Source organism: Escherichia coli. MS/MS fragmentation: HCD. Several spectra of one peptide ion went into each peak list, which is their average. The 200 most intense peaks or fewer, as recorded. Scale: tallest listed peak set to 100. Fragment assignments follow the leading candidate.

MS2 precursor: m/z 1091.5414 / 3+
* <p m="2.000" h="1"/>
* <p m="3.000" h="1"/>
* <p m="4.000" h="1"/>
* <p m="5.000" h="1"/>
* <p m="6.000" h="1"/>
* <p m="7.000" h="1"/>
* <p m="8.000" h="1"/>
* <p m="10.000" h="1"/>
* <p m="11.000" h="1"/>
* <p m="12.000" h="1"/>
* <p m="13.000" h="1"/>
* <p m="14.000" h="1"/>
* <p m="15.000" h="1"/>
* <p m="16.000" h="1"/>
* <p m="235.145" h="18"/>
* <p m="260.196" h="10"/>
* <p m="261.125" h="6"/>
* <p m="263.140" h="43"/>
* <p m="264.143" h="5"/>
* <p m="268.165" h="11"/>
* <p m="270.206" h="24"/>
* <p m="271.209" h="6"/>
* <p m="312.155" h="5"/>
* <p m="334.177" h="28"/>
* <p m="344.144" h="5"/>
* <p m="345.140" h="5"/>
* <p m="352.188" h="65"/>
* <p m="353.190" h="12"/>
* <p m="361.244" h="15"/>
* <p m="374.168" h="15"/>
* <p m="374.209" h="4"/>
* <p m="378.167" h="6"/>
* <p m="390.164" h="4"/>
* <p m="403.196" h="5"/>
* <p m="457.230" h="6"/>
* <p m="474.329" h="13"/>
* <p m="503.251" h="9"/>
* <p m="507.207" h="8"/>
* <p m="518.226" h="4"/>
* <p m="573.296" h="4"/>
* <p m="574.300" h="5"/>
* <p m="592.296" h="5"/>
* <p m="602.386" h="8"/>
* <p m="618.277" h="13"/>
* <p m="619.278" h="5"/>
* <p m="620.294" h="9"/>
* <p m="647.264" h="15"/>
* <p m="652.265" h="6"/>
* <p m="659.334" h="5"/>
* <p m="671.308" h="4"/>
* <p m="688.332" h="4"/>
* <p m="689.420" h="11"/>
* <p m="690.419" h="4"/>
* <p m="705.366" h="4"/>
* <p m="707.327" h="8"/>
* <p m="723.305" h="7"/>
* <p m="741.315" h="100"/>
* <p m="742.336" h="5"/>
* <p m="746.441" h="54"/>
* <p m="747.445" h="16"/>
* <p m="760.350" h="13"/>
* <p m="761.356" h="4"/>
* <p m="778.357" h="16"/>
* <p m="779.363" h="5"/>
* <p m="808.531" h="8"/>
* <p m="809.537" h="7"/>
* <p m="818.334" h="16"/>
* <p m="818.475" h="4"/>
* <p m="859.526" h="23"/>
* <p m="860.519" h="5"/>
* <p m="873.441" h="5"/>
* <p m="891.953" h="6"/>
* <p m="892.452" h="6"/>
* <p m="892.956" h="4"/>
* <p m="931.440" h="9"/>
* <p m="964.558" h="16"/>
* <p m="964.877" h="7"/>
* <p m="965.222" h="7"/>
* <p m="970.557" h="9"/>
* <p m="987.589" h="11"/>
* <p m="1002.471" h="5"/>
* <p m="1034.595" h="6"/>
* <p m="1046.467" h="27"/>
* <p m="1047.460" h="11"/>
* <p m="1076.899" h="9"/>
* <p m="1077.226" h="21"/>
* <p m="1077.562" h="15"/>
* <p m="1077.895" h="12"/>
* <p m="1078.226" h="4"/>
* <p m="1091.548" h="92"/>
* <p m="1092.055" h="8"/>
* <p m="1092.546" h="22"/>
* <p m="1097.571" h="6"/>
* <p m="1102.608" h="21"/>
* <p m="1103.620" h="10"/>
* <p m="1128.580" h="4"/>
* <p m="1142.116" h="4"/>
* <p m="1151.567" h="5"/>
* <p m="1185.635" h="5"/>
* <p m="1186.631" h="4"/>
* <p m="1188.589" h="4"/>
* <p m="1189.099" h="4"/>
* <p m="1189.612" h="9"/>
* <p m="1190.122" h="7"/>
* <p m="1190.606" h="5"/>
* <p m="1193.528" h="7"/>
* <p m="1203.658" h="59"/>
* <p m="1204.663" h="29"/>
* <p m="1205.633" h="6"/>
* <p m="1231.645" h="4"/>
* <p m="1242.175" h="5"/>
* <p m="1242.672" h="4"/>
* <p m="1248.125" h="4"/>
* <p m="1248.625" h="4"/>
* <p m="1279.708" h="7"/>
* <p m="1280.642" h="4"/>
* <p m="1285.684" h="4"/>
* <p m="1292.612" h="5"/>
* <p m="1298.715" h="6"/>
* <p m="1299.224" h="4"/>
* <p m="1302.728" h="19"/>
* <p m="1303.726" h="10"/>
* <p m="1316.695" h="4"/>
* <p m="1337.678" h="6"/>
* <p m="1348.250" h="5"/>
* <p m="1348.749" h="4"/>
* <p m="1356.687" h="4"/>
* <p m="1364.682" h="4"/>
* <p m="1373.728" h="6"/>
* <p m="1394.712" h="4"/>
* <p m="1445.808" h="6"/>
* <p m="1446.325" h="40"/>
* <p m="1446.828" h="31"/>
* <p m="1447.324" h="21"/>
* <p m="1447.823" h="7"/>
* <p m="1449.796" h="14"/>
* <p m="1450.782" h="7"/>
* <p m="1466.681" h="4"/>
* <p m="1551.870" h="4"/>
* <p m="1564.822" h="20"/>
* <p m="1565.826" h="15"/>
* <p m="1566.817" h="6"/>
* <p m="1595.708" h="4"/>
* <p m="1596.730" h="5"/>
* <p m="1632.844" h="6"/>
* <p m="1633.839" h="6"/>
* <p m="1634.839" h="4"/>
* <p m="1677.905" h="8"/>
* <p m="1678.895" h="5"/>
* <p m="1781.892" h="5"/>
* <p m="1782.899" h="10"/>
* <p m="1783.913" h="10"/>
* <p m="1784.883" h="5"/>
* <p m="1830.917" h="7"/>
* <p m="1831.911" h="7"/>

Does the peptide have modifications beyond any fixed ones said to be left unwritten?
No, there is none to report.

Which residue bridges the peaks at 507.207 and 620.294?
The two peaks differ by 113.087; this matches leucine or isoleucine (L/I), residue mass 113.084.

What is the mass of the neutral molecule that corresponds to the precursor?
Result 3271.602 Da; calc: (m/z − 1.00728) × 3.

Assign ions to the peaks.
y2 +LK = 260.20, y3 +T = 361.24, y4 +L = 474.33, y5 +Q = 602.39, y6 +S = 689.42, y7 +G = 746.44, y8 +L = 859.53, y9 +Q = 987.59, y10 +D = 1102.61, y11 +T = 1203.66, y12 +V = 1302.73, y13 +F = 1449.80, y14 +D = 1564.82, y15 +I = 1677.91, y22(2+) = 1248.13, b2 +YV = 263.14, b3 +D = 378.17, b4 +E = 507.21, b5 +L = 620.29, b6 +S = 707.33, b7 +A = 778.36, b10 +PYL = 1151.57, b13 +EDA = 1466.68, b14 +E = 1595.71, y9-NH3 = 970.56, y11-H2O = 1185.64, b7-H2O = 760.35, a2 = 235.15, a5 = 592.30, p(3+) = 1091.55, internal-VDE = 344.14, internal-TDQ = 345.14, internal-PYL = 374.21, internal-VDEL = 457.23, internal-PYLE = 503.25, internal-PYLED = 618.28, b2+i = 264.14, internal-PYLED+i = 619.28, y6+i = 690.42, y7+i = 747.45, b7-H2O+i = 761.36, b7+i = 779.36, y8+i = 860.52, y10+i = 1103.62, y11-H2O+i = 1186.63, y11+i = 1204.66, y22(2+)+i = 1248.63, y12+i = 1303.73, y13+i = 1450.78, y14+i = 1565.83, y14+2i = 1566.82, b14+i = 1596.73, y15+i = 1678.90

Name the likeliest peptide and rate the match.
YVDELSAPYLEDAEIDFVTDQLGSQLTLK
Match probability: 0.99
Alternatives: none

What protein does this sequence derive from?
Fe/S biogenesis protein NfuA (nfuA, P63020), residues 64 to 92.

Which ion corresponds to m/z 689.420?
Ion y6 is the peak at m/z 689.420: the last 6 residues (SQLTLK), charge 1+.

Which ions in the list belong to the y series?
y2, y3, y4, y5, y6, y7, y8, y9, y10, y11, y12, y13, y14, y15 and y22.